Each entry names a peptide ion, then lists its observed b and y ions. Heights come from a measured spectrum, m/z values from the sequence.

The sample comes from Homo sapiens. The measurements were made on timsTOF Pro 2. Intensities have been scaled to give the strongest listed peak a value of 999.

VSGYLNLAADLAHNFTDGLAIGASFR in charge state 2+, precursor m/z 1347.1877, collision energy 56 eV
409.219 523 y3
537.278 358 y5
650.362 517 y6
747.404 386 b7
889.478 531 b9
891.505 510 y9
1117.589 393 b11
1188.626 220 b12
1254.648 999 y12
1439.728 510 b14

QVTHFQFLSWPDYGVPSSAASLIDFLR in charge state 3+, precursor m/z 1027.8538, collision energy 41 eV
550.298 999 y4
613.309 639 b5
638.848 729 y12 2+
663.382 442 y5
741.368 352 b6
776.466 540 y6
825.391 410 b13 2+
853.902 876 b14 2+
863.499 352 y7
888.436 491 b7
903.436 884 b15 2+
904.465 532 y17 2+
934.536 467 y8
1001.520 106 b8
1005.573 74 y9
1074.513 385 b19 2+
1088.552 287 b9
1179.637 418 y11
1210.089 581 b22 2+
1274.632 287 b10
1276.690 459 y12
1432.779 352 y14

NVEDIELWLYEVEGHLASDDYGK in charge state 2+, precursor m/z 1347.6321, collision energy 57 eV
458.188 850 b4
571.272 586 b5
684.284 999 y6
700.315 850 b6
755.321 539 y7
813.399 149 b7
868.405 769 y8
1005.464 700 y9
1062.485 276 y10
1112.562 999 b9
1191.528 723 y11
1275.626 287 b10
1419.639 655 y13

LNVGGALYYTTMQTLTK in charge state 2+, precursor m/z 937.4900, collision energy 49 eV
248.160 597 y2
462.292 999 y4
512.283 560 b6
625.367 743 b7
721.391 609 y6
788.430 889 b8
822.439 110 y7
923.487 244 y8
1086.550 682 y9
1249.613 962 y10
1547.777 414 y14

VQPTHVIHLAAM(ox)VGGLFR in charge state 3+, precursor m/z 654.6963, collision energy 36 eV
228.134 404 b2
398.213 509 y7 2+
492.293 257 y4
513.298 999 b9 2+
548.817 463 b10 2+
549.314 509 y5
563.294 233 b5
594.321 311 y11 2+
648.383 35 y6
657.853 626 b12 2+
662.362 346 b6
768.927 319 y14 2+
775.446 431 b7
795.418 299 y7
819.451 435 y15 2+
820.951 268 b16 2+
866.455 447 y8
867.977 882 y16 2+
912.505 237 b8
937.492 575 y9
1025.589 257 b9
1050.576 268 y10
1096.626 175 b10
1187.635 113 y11
1300.719 187 y12

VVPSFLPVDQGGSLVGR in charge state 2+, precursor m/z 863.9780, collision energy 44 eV
199.144 29 b2
232.140 31 y2
296.197 31 b3
331.209 31 y3
383.229 27 b4
444.293 47 y4
530.297 77 b5
531.325 22 y5
588.346 42 y6
643.381 232 b6
645.368 146 y7
773.426 119 y8
839.503 17 b8
888.453 103 y9
954.529 14 b9
987.522 72 y10
1082.588 23 b10
1084.575 999 y11
1139.609 15 b11
1197.659 102 y12
1344.727 27 y13
1396.747 15 b14
1431.759 28 y14
1528.812 55 y15